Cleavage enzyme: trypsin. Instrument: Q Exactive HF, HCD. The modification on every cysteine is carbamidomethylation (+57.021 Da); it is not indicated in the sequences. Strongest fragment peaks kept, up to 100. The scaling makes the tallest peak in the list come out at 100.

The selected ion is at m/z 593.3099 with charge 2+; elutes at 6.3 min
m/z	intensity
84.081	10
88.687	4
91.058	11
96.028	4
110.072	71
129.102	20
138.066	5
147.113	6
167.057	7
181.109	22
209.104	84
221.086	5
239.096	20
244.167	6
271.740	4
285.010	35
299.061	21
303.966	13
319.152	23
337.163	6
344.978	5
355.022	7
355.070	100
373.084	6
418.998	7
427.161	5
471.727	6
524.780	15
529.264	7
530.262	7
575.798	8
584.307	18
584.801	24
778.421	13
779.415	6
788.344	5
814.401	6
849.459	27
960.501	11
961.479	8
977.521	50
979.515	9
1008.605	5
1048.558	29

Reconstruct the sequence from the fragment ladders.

Since the precursor at m/z 593.3099 has charge 2+, its neutral mass is 1184.605 Da.

The y series is read from the C-terminus and starts from water plus a proton (19.018):
y1 147.113: +128.095 = K
y2 244.167: +97.054 = P
y? 778.421: +534.254 = unidentified residues
y? 849.459: +71.038 = A
y? 977.521: +128.062 = Q
y? 1048.558: +71.037 = A
The last y ion falls 137.05 short of MH+, which corresponds to H

b ions: N-terminus first, starting mass one proton (1.007):
b2 209.104: +208.097 = perhaps A + H (order unknown)
b3 337.163: +128.059 = Q
b? 814.401: +477.238 = unidentified residues
What remains between the final b ion and the whole peptide (MH+, less water)? 353.20 = unidentified residues

Between the cleavages of b 814.401 and y 778.421, by the precursor mass: 406.20 = unidentified residues
Between the cleavages of b 814.401 and y 244.167, by the precursor mass: 128.05 = Q

Partial sequence: HAQA[406.20 Da]QPK.

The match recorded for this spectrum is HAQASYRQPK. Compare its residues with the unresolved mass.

406.20: SYR, 406.196 by calculation
Peptide mass: 1184.605 Da (calculated).

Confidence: high
Fragment assignments:
147.113  y1
244.167  y2
778.421  y6
849.459  y7
977.521  y8
1048.558  y9
524.780  y9 2+
209.104  b2
337.163  b3
814.401  b7
471.727  b8 2+
129.102  y1-H2O
960.501  y8-NH3
319.152  b3-H2O
181.109  a2
584.307  p-H2O 2+
584.801  p-NH3 2+
84.081  K-NH3 immonium
110.072  H immonium